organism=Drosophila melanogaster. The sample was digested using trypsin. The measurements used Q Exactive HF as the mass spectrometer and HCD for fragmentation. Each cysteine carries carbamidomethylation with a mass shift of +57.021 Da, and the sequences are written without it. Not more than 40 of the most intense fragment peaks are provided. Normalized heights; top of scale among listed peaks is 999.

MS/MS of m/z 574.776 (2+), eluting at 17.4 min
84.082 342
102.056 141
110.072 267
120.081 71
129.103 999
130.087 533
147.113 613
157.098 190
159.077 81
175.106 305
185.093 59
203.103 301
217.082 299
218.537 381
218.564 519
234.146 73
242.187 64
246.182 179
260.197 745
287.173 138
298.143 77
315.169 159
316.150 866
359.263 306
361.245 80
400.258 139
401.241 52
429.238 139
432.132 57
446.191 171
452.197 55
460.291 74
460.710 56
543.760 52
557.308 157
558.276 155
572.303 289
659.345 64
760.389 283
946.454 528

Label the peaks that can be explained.
ion	m/z
y1	147.113
y5	572.303
y6	659.345
y7	760.389
y9	946.454
b2	203.103
y1-H2O	129.103
y1-NH3	130.087
b2-H2O	185.093
a2	175.106
immonium K-NH3	84.082
immonium E	102.056

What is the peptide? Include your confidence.
TTGETSPQAEK - 99%

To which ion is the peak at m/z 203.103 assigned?
You are looking at b2 at m/z 203.103, which corresponds to the first 2 residues (TT), charge 1+.